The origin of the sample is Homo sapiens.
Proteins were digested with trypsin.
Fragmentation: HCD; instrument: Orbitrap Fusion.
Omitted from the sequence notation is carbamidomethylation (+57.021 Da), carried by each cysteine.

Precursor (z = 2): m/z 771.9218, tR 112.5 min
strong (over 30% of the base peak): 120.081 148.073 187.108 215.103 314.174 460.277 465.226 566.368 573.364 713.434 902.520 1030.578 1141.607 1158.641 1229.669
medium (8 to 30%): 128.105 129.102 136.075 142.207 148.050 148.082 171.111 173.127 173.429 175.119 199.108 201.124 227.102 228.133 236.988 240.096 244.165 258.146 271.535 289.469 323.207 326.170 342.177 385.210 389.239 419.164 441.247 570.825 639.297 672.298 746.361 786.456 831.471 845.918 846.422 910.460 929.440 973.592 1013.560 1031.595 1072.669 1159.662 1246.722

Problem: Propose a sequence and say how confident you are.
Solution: DVVAQQESILALEK (prob. 99%)

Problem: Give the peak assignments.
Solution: 389.24 = y3, 460.28 = y4, 573.36 = y5, 902.52 = y8, 1030.58 = y9, 1158.64 = y10, 1229.67 = y11, 215.10 = b2, 314.17 = b3, 385.21 = b4, 129.10 = y1-H2O, 258.15 = y2-H2O, 1013.56 = y9-NH3, 1141.61 = y10-NH3, 187.11 = a2, 171.11 = internal-VA, 173.13 = internal-SI-CO, 201.12 = internal-SI

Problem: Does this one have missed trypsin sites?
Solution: None.

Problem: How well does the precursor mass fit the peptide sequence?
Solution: Theoretical m/z 771.9223; mass error -0.7 ppm.

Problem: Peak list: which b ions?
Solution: b2, b3 and b4.